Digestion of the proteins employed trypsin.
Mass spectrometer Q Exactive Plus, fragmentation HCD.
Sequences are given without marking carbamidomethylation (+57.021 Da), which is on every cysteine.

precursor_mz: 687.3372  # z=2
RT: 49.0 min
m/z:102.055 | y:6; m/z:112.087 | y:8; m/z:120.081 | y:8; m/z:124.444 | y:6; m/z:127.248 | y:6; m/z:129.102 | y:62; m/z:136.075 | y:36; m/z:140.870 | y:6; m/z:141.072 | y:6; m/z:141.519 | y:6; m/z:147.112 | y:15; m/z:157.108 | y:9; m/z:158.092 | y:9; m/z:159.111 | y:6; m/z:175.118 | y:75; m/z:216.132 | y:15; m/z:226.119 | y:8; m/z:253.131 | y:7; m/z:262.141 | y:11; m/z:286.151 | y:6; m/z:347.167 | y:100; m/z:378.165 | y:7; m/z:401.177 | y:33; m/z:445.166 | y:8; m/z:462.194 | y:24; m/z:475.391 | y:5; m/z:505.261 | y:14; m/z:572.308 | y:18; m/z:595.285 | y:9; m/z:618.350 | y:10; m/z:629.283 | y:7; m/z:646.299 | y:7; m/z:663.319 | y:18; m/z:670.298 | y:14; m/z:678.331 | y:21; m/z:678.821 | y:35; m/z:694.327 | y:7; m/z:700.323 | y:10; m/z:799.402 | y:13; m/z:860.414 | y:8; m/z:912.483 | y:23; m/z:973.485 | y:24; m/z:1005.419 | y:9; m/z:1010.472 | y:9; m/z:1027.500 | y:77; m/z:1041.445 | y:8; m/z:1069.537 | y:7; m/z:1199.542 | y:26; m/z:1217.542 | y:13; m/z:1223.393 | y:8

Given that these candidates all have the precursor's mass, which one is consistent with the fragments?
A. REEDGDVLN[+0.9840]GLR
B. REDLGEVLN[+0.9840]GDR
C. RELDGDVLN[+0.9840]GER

B - REDLGEVLN[+0.9840]GDR. Matches among the b and y ions: 5 for A, 13 for B and 5 for C.

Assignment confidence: 0.99
Peak assignments:
ion	m/z
y3	347.167
b9	1027.500
y1	175.118
p-NH3++	678.821
b3	401.177
b11	1199.542
y9	973.485
y4	462.194
b8	912.483
p-H2O++	678.331
b7	799.402
y11	1217.542
b6	700.323
b9-NH3	1010.472
y1-H2O	157.108
y1-NH3	158.092
y4-NH3	445.166
imm(R-NH3)	112.087
y8	860.414
b2	286.151
imm(E)	102.055